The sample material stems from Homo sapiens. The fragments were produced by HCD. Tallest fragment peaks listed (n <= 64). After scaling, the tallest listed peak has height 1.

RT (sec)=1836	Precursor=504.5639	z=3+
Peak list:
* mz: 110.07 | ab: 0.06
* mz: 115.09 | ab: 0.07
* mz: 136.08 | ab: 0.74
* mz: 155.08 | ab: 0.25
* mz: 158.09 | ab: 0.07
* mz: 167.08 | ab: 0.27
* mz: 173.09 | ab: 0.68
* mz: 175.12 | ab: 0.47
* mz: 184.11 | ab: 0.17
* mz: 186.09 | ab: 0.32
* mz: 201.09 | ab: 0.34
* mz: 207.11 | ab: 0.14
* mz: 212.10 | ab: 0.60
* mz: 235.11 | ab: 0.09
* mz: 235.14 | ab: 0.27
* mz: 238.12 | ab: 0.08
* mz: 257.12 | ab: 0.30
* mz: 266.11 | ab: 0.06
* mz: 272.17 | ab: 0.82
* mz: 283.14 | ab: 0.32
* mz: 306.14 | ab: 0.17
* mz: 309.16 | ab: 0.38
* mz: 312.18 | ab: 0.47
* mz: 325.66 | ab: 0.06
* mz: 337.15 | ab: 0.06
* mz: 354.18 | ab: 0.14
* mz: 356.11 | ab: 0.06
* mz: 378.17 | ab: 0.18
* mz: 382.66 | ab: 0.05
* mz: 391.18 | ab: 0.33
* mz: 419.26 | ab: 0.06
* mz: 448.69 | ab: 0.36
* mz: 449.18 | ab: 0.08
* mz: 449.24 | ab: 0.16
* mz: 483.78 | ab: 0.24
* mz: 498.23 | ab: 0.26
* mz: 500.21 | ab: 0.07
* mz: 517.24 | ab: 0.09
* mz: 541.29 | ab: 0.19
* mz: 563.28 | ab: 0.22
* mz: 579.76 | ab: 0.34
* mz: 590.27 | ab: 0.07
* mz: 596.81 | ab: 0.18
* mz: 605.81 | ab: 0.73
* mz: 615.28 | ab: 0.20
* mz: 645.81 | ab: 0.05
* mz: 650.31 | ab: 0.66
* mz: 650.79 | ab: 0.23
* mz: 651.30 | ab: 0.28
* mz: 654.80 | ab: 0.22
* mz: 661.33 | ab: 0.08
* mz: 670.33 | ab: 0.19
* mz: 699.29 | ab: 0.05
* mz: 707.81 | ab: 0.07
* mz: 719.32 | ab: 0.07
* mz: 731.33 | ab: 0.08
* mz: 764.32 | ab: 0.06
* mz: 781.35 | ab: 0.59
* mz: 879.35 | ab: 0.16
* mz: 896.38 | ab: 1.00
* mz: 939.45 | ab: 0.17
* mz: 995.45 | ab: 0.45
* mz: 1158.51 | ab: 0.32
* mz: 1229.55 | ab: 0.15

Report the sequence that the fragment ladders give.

From precursor m/z 504.5639 and charge 3+, the neutral mass comes to 1510.670 Da.

The y series goes from the C-terminus, and its starting value is water plus a proton (19.018):
y1 175.12: +156.10 = R
y2 312.18: +137.06 = H
y3 449.24: +137.06 = H
y4 563.28: +114.04 = N
y5 650.31: +87.03 = S
y6 781.35: +131.04 = M
y7 896.38: +115.03 = a mass that would fit D
y8 995.45: +99.07 = V
y9 1158.51: +163.06 = Y
y10 1229.55: +71.04 = A
Spacing between the final y ion and MH+: 282.13 = a stretch that the mass alone does not identify

Reading the b ions from the N-terminus, with a proton (1.007) as the start:
b2 212.10: +211.09 = tentatively N + P, order unknown
b3 283.14: +71.04 = A
b4 354.18: +71.04 = A
b5 517.24: +163.06 = Y
b7 731.33: +214.09 = tentatively D + V, order unknown

Sequence with mass gaps: <211.09>AAYV<115.03>MSNHHR.

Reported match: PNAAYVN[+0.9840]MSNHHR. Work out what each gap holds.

Gap 211.09 -> PN (211.096)
Gap 115.03 -> N[+0.9840] (115.027)
Total: 1510.674 Da calculated, 1510.670 Da from the precursor.

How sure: 0.99
Marked peaks: 175.12 (y1), 312.18 (y2), 449.24 (y3), 563.28 (y4), 650.31 (y5), 325.66 (y5^2), 781.35 (y6), 391.18 (y6^2), 896.38 (y7), 448.69 (y7^2), 995.45 (y8), 498.23 (y8^2), 1158.51 (y9), 579.76 (y9^2), 1229.55 (y10), 615.28 (y10^2), 650.79 (y11^2), 707.81 (y12^2), 212.10 (b2), 283.14 (b3), 354.18 (b4), 517.24 (b5), 731.33 (b7), 158.09 (y1-NH3), 764.32 (y6-NH3), 382.66 (y6-NH3^2), 879.35 (y7-NH3), 266.11 (b3-NH3), 337.15 (b4-NH3), 500.21 (b5-NH3), 184.11 (a2), 186.09 (int NA), 207.11 (int AY-CO), 235.11 (int AY), 257.12 (int NAA), 306.14 (int AAY), 378.17 (int YVN[+0.9840]), 110.07 (imm. H), 136.08 (imm. Y)